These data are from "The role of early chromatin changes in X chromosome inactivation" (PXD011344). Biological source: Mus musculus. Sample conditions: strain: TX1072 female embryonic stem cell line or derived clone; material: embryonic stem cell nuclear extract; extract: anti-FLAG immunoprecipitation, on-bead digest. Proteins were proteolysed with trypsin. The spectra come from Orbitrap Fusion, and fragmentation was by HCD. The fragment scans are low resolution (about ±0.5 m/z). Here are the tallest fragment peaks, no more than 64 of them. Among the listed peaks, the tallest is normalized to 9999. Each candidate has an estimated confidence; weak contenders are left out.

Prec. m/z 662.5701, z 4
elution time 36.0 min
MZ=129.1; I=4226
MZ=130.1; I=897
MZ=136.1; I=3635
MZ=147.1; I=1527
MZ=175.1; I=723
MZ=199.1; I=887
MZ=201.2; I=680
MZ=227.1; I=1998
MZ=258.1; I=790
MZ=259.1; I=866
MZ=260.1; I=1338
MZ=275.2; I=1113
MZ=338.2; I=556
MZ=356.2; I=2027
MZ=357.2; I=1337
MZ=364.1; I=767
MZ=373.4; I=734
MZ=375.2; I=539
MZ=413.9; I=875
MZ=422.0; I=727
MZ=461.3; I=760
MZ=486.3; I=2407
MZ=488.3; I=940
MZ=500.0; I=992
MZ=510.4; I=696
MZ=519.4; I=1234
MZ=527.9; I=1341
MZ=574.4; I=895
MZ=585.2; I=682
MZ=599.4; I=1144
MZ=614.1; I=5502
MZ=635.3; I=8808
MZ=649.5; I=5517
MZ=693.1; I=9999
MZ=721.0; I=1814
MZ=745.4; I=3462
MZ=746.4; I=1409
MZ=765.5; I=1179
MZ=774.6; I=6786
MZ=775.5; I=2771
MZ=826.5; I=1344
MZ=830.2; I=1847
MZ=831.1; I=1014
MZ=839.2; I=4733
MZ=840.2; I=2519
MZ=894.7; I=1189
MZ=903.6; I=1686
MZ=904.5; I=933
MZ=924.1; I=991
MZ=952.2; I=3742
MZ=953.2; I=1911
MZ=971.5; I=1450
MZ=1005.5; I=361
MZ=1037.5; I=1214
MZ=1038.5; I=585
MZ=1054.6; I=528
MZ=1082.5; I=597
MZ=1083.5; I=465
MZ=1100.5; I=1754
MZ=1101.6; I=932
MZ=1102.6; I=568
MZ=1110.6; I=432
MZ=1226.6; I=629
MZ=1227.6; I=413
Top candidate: MKDLQEPEEYSAGDLDHDLSVKK [0.99]
PTMs: none
Formula: C113H179N29O42S
Theoretical neutral mass: 2646.2483 Da
Mass error: +1.1 ppm
Matched intensity: 74%
Bond coverage: 16 of 22
Organism: Mus musculus
Measured neutral mass: 2646.251 Da
Annotated peaks:
y1-18: 129.1
Y immonium: 136.1
y1: 147.1
y2-17: 258.1
b2: 260.1
y2: 275.2
b6^2+: 373.4
b3: 375.2
y7^2+: 413.9
y4: 461.3
b8^2+: 486.3
b4: 488.3
y9^2+: 527.9
y5: 574.4
y11^2+: 614.1
y17^3+: 635.3
y12^2+: 649.5
y13^2+: 693.1
y19^3+: 721.0
b6: 745.4
b6 isotope: 746.4
y14-18^2+: 765.5
y14^2+: 774.6
y7: 826.5
y15^2+: 839.2
y16-18^2+: 894.7
y16^2+: 903.6
y17^2+: 952.2
b8: 971.5
b18^2+ or y9-17: 1037.5
y9: 1054.6
b9-18: 1082.5
b9: 1100.5
b9 isotope: 1101.6
y11: 1226.6
y11 isotope: 1227.6